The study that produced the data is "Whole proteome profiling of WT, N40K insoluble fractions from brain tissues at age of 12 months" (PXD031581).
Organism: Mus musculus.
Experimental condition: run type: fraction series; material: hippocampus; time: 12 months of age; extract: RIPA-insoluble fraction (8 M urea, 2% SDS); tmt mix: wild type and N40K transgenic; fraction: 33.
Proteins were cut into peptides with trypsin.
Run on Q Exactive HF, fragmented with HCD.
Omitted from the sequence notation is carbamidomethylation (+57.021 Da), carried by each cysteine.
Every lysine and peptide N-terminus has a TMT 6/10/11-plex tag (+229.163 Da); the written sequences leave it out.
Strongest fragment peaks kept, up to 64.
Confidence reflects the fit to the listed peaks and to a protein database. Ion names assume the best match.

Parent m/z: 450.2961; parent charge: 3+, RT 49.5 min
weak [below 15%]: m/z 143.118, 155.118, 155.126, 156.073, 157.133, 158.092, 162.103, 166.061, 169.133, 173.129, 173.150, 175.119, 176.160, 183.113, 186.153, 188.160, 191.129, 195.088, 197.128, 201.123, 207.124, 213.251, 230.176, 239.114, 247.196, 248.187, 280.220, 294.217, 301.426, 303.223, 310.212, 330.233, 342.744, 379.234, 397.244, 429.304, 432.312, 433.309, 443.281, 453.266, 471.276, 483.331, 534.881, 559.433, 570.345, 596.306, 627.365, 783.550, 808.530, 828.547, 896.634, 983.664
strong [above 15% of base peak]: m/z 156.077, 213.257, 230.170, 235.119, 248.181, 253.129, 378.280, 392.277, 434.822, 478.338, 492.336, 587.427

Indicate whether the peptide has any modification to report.
No, none.

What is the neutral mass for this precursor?
Evaluating 3 × (m/z − 1.00728) gives 1347.866 Da.

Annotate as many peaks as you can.
- 156.077: y(1)
- 230.170: cleaved tag
- 235.119: y(2)-18
- 253.129: y(2)
- 294.217: b(1)^2
- 310.212: int(PVL)
- 342.744: b(2)^2
- 392.277: b(3)^2
- 397.244: int(PVLS)
- 483.331: b(5)-18^2
- 492.336: b(5)^2
- 559.433: a(1)
- 587.427: b(1)
- 783.550: b(3)
- 896.634: b(4)
- 983.664: b(5)

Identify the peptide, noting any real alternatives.
KPVLSLPH 99%

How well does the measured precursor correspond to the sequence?
Referenced to the computed m/z of 450.2954, the error is +1.5 ppm.